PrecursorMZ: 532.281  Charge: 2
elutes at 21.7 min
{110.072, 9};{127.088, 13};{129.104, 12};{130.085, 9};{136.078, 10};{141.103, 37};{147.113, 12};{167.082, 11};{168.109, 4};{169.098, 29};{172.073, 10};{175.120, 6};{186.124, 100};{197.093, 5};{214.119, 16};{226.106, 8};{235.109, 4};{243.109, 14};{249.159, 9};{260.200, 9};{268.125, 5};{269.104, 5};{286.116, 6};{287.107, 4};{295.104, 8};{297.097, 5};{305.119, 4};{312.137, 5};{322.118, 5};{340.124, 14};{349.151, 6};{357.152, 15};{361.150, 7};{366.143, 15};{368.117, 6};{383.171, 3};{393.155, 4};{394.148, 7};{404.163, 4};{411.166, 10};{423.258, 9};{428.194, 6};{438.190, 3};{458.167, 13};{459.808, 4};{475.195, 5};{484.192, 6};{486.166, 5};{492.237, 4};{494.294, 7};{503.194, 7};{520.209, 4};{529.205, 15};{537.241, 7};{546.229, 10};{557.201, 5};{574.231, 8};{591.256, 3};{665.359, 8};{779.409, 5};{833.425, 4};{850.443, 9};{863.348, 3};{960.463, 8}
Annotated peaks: 147.113 is y1 | 260.200 is y2 | 423.258 is y3 | 494.294 is y4 | 665.359 is y6 | 779.409 is y7 | 850.443 is y8 | 214.119 is b2 | 129.104 is y1-H2O | 130.085 is y1-NH3 | 833.425 is y8-NH3 | 197.093 is b2-NH3 | 268.125 is b3-NH3 | 186.124 is a2 | 243.109 is int ANG | 286.116 is int NGN | 349.151 is int NAY | 357.152 is int ANGN | 136.078 is immonium Y
Candidate: NVANGNAYIK (almost certain)
Modifications: none; Formula: C46H74N14O15; Share of listed intensity explained: 42%; Cleavages seen: 7 of 9; Order not shown by the fragments: N1-V2, G5-N6

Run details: Species of origin: Corynebacterium glutamicum ATCC 13032. Recorded for this sample: strain: ATCC 13032; genotype: wild type; material: cells; medium: glucose minimal medium; time: late exponential phase; treatment: regular iron; dose: 36 µM iron. The enzyme used for digestion was trypsin. The instrument was TripleTOF 6600.